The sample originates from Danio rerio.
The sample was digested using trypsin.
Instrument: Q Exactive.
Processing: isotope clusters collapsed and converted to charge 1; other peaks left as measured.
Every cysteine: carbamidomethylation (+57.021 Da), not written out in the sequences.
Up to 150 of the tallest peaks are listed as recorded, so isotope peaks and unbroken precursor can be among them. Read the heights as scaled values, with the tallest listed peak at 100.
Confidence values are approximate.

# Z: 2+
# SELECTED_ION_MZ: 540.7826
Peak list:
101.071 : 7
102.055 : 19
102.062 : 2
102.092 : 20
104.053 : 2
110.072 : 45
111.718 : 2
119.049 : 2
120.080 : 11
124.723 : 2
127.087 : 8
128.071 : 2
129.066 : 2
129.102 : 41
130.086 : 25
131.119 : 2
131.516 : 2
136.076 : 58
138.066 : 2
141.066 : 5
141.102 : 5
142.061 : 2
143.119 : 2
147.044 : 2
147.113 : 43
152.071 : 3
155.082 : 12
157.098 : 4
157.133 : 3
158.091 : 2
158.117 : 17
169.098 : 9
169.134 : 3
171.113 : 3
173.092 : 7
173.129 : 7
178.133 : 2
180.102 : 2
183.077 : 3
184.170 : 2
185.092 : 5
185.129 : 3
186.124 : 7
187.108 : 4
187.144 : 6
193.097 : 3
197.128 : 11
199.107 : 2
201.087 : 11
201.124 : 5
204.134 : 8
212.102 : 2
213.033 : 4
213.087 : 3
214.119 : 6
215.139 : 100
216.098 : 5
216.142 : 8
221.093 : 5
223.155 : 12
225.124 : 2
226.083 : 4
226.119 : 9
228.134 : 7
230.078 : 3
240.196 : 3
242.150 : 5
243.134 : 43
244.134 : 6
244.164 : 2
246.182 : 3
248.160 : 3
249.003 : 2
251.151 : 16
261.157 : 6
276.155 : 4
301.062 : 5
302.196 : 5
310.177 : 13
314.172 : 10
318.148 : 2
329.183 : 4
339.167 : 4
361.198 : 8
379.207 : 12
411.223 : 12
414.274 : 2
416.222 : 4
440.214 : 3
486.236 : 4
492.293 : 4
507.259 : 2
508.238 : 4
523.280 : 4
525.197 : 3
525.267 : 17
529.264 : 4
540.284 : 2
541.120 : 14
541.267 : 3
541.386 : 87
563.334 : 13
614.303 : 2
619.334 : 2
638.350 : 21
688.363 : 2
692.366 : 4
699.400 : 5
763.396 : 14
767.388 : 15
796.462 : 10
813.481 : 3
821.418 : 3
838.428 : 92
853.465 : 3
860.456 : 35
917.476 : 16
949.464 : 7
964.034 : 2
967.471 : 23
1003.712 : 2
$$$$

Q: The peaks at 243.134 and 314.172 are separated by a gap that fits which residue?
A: It works out to 71.038, which fits alanine (A) (residue mass 71.037).

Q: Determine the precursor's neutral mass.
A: Neutral mass: 1079.551 Da; formula: (m/z − 1.00728) × 2.

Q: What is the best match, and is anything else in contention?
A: LEAEINTYK
Confidence: high, 99%

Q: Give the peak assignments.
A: 102.055 = Imm-E, 129.102 = y1-H2O, 130.086 = y1-NH3, 136.076 = Imm-Y, 147.113 = y1, 173.092 = internal-EA-CO, 183.077 = internal-EA-H2O, 201.087 = internal-EA, 215.139 = a2, 216.098 = internal-NT, 216.142 = a2 iso1, 225.124 = b2-H2O, 228.134 = internal-IN, 243.134 = b2, 310.177 = y2, 314.172 = b3, 329.183 = internal-INT, 411.223 = y3, 507.259 = y4-H2O, 508.238 = y4-NH3, 525.267 = y4, 638.350 = y5, 767.388 = y6, 838.428 = y7, 949.464 = y8-H2O, 967.471 = y8

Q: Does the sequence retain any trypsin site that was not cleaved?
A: Missed cleavages: none.